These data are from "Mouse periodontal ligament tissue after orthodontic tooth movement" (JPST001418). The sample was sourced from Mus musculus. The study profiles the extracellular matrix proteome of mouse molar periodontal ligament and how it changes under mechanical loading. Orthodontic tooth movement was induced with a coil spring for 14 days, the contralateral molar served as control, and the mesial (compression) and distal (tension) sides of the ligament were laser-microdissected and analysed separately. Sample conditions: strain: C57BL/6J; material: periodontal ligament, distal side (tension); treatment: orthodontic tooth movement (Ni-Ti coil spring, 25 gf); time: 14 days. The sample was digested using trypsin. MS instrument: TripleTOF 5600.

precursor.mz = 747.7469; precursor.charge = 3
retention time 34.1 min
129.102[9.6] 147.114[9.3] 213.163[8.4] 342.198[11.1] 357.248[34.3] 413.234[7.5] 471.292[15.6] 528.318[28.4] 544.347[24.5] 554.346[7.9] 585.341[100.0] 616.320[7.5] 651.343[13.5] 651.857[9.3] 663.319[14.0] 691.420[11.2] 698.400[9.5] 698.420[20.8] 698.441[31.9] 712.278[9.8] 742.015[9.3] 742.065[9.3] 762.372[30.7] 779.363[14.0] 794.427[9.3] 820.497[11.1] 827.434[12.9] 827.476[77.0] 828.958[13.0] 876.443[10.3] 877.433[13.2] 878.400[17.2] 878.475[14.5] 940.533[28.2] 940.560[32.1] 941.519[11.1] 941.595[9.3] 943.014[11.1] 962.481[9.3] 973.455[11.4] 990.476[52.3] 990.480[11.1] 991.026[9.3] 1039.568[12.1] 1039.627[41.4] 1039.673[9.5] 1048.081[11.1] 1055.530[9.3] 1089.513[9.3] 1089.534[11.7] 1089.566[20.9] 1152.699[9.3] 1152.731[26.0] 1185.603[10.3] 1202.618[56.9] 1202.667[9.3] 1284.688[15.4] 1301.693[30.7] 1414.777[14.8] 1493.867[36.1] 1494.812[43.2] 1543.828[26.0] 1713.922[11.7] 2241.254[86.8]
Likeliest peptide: KSDFNGLNNVLVIELGGNPLK (confidence 99%)
Modified residues: none
Elemental formula: C100H165N27O31
Calculated mass: 2240.2165 Da
Precursor mass error: +1.1 ppm
Explained intensity: 57%
Backbone bonds with an ion: 13 of 20
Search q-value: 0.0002
From protein: Decorin (Dcn, P28654)
Location: 162-182
Observed mass: 2240.219 Da
Assignments:
585.341 → y6
827.476 → y8
1202.618 → b11
990.476 → b9
1039.627 → y10
357.248 → y3
1301.693 → b12
762.372 → b7
528.318 → y5
940.533 → y9
1543.828 → b14
698.420 → y7
471.292 → y4
1284.688 → b12-NH3
1414.777 → b13
651.343 → b12++
828.958 → b15++
1039.568 → b20-NH3++
1089.534 → b10
1713.922 → b16
973.455 → b9-NH3
943.014 → b18++
1048.081 → b20++
876.443 → b8
1185.603 → b11-NH3
129.102 → y1-H2O
742.065 → parent-NH3+++
147.114 → y1
962.481 → a9
1152.699 → y11
213.163 → VL internal